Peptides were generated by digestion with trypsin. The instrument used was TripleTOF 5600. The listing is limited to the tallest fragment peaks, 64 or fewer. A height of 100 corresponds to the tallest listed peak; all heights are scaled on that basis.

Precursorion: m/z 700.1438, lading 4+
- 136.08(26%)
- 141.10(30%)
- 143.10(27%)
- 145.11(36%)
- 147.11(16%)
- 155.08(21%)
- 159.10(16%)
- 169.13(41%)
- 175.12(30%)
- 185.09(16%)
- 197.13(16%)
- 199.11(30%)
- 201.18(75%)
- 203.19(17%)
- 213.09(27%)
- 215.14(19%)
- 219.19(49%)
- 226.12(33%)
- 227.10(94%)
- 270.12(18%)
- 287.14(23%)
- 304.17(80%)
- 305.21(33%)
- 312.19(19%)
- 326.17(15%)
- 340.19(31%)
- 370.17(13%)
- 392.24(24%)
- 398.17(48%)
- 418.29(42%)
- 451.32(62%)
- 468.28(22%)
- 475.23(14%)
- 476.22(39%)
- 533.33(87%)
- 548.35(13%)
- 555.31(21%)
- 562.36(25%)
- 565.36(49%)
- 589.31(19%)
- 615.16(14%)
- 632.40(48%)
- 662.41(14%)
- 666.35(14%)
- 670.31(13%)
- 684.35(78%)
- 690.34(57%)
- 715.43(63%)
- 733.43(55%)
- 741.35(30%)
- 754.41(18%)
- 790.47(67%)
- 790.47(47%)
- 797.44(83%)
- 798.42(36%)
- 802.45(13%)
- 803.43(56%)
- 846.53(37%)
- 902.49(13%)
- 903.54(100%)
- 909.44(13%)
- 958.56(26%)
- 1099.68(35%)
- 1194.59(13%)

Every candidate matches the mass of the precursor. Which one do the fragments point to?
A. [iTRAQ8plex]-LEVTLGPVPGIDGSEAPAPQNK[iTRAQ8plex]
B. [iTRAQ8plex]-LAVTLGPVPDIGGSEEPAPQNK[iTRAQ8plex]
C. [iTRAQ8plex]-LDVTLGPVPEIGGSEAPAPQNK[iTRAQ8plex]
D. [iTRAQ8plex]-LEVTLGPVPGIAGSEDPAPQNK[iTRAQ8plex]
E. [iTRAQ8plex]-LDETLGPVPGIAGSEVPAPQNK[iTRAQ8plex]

Answer: C

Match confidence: confident
Fragment annotation:
ion	m/z
b6	903.54
b2	533.33
b4-H2O	715.43
y1	451.32
b4	733.43
y2	565.36
b3	632.40
y4	790.47
b1	418.29
b5	846.53
b8	1099.68
intact tag	305.21
internal-PEI	340.19
y6	958.56
internal-VPE	326.17